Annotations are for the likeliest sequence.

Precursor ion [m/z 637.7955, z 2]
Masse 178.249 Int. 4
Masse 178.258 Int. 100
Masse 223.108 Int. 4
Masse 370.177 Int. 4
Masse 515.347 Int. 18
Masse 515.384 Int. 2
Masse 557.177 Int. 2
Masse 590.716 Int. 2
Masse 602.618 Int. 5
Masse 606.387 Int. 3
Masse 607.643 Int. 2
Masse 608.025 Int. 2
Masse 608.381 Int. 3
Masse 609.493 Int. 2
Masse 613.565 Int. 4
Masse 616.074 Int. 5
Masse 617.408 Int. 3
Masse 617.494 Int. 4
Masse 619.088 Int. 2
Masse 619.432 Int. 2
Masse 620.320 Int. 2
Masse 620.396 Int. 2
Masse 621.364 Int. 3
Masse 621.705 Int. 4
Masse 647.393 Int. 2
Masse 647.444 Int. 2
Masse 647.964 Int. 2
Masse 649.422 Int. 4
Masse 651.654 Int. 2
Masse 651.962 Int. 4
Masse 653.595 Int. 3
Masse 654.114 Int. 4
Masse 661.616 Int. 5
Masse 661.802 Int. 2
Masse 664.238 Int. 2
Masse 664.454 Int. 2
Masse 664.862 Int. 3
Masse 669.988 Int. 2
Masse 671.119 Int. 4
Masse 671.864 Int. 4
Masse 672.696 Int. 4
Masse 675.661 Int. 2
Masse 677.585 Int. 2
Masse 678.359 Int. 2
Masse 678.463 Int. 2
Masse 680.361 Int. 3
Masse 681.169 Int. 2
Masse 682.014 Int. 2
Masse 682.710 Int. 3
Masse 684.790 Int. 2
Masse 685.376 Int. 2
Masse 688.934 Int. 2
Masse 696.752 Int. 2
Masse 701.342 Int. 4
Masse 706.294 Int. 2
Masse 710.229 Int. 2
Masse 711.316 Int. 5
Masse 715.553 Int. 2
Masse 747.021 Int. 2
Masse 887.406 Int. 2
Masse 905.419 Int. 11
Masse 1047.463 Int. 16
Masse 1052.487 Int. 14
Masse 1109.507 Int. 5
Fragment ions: y2 223.108 | y3 370.177 | b7-H2O 887.406 | b7 905.419 | y8 1047.463 | b8 1052.487 | b9 1109.507
Peptide matches:
1. NIFEHTYFGF (confidence 0.90)
Intensity explained: 17%
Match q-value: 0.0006
Organism: Homo sapiens
Observed mass: 1273.576 Da
Order not shown by the fragments: N1-I2, F3-Y7

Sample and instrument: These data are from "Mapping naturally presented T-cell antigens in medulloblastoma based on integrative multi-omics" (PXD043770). The sample was taken from Homo sapiens. Immunopeptidomics atlas of medulloblastoma: HLA class I and class II peptides were immunoprecipitated from tumors of patients and sequenced by LC-MS/MS to find tumor-associated antigens, compared against a benign immunopeptidome database and integrated with transcriptomic and epigenetic data. Each tumor gives HLA class I and, for some, class II eluates, often with repeated injections. Sample details: material: brain tumor tissue; clinical group: medulloblastoma; extract: HLA class I immunoprecipitation (W6/32). Protease treatment was omitted before the peptides were measured. Acquisition: CID on Orbitrap Fusion Lumos.